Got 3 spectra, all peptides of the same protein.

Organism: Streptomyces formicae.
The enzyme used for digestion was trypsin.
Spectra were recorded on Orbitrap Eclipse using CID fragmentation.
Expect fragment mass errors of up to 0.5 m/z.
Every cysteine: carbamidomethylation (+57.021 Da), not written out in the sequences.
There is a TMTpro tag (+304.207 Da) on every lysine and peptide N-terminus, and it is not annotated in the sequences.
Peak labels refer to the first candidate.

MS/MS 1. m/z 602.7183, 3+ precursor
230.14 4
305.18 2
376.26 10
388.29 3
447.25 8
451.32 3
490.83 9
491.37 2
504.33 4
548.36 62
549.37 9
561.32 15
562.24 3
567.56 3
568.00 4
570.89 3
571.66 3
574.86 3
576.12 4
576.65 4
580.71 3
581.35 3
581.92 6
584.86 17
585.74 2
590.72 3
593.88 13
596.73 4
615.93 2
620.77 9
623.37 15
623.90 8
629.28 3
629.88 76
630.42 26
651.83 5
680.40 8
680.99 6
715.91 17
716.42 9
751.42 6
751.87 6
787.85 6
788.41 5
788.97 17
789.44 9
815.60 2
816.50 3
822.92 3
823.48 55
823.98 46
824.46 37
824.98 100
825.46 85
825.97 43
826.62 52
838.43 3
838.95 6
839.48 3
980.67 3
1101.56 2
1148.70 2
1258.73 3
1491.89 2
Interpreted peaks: y1 +K at 451.32 | y2 +P at 548.36 | y3 +K at 980.67 | y3^2 at 490.83 | y5 +PA at 1148.70 | y5^2 at 574.86 | y6^2 +P at 623.37 | y7^2 +G at 651.83 | y8^2 +G at 680.40 | y9^2 +A at 715.91 | b1 +A at 376.26 | b2 +A at 447.25 | b3 +G at 504.33 | b4 +G at 561.32 | b8 at 1258.73 | b8^2 at 629.88 | b8-H2O^2 at 620.77 | y2+i at 549.37 | b4+i at 562.24
Proposed peptide: AAGGPPAKPK
Estimated probability: 0.99

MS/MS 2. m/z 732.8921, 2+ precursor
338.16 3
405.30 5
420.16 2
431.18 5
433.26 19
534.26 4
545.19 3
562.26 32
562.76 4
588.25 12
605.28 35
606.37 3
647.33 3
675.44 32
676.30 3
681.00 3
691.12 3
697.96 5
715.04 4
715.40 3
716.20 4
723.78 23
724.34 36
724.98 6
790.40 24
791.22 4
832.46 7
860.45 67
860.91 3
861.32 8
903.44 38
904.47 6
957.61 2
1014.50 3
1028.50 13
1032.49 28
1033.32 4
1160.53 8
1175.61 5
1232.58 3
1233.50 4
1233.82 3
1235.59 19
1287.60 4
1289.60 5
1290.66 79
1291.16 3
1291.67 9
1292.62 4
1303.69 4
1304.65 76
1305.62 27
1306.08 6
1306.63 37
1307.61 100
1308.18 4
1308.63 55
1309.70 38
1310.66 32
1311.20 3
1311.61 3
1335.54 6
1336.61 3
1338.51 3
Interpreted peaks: y5 at 605.28 | y7 +GQ at 790.40 | y8 +I at 903.44 | y9 +E at 1032.49 | b1 +Q at 433.26 | b2 +E at 562.26 | b3 +I at 675.44 | b5 +GQ at 860.45 | b6 +P at 957.61 | b7 +A at 1028.50 | b8 +F at 1175.61 | b9 +D at 1290.66 | y3-NH3 at 420.16 | y5-NH3 at 588.25 | y9-H2O at 1014.50 | b2-NH3 at 545.19 | a1 at 405.30 | a2 at 534.26 | a3 at 647.33 | a5 at 832.46 | precursor-H2O^2 at 724.34 | y5+i at 606.37 | b3+i at 676.30 | y7+i at 791.22 | y8+i at 904.47 | y9+i at 1033.32
Proposed peptide: QEIGQPAFDR
Estimated probability: 0.99

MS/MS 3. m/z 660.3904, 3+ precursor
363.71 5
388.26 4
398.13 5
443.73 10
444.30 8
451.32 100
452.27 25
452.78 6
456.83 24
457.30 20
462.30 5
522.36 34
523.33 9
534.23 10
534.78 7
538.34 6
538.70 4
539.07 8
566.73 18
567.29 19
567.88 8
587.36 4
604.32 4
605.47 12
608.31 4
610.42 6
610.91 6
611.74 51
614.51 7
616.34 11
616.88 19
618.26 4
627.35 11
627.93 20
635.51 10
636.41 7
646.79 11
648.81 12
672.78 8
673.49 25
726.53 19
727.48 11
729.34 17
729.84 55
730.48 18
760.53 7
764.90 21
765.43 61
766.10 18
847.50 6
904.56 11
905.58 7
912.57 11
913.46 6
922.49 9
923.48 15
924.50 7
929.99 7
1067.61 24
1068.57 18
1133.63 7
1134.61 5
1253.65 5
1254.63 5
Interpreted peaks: y1 +K at 451.32 | y2 +A at 522.36 | y3 +I at 635.51 | y5 +VL at 847.50 | y6 +G at 904.56 | y6^2 at 452.78 | y7 +Y at 1067.61 | y7^2 at 534.23 | b5 at 912.57 | b5^2 at 456.83 | b6^2 +Y at 538.34 | b7^2 +G at 566.73 | b8^2 +V at 616.34 | b9^2 +L at 672.78 | b10^2 +I at 729.84 | b11^2 +A at 764.90 | y4-H2O at 730.48 | y1+i at 452.27 | y2+i at 523.33 | y6+i at 905.58 | b5+i at 913.46 | y7+i at 1068.57
Proposed peptide: YPFEAYGVLIAK
Estimated probability: 0.98

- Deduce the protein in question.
  Aminopeptidase N (KY5_5922, A0A291QGK6).

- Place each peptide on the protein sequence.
  YPFEAYGVLIAK (287-298), AAGGPPAKPK (392-401), QEIGQPAFDR (429-438).

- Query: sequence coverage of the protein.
  Of the 499 residues in the protein, the peptides cover 32, or 6%.